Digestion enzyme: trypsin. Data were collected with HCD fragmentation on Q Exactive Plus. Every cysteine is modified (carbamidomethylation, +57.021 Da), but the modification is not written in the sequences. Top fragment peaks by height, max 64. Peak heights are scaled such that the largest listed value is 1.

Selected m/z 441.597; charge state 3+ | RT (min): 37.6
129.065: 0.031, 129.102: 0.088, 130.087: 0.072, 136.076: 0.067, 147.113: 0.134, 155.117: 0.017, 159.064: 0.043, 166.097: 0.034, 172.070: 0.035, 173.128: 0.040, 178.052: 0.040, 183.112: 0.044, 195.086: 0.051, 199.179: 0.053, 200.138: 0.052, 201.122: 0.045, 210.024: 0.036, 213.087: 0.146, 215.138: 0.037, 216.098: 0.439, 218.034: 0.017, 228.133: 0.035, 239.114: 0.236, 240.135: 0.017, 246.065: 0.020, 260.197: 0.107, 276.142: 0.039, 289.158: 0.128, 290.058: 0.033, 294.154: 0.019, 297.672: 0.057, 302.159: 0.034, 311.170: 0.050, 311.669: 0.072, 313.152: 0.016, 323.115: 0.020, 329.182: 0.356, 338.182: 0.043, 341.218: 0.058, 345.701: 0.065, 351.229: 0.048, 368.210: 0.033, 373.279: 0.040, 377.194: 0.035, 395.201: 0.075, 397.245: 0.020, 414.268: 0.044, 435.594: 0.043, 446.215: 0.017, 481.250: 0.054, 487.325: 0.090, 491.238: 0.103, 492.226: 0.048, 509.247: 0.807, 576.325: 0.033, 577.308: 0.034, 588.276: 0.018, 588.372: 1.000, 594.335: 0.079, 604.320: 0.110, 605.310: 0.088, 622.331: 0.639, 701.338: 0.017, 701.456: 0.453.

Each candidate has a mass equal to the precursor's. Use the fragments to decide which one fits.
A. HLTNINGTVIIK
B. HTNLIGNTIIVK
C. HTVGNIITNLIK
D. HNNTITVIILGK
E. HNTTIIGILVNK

Chosen: C (HTVGNIITNLIK).

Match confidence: 99%
Peak annotations:
- 129.102: y1-H2O
- 130.087: y1-NH3
- 147.113: y1
- 172.070: internal GN
- 173.128: internal TV-CO
- 183.112: internal TV-H2O
- 200.138: internal NI-CO
- 201.122: internal TV
- 215.138: internal IT
- 216.098: internal TN
- 228.133: internal NI
- 239.114: b2
- 260.197: y2
- 311.170: internal ITN-H2O
- 311.669: b6++
- 329.182: internal ITN
- 338.182: b3
- 341.218: internal NII
- 351.229: y6++
- 368.210: b7++
- 373.279: y3
- 377.194: b4-H2O
- 395.201: b4
- 435.594: p-H2O+++
- 481.250: a5
- 487.325: y4
- 491.238: b5-H2O
- 509.247: b5
- 588.372: y5
- 594.335: a6
- 604.320: b6-H2O
- 605.310: b6-NH3
- 622.331: b6
- 701.456: y6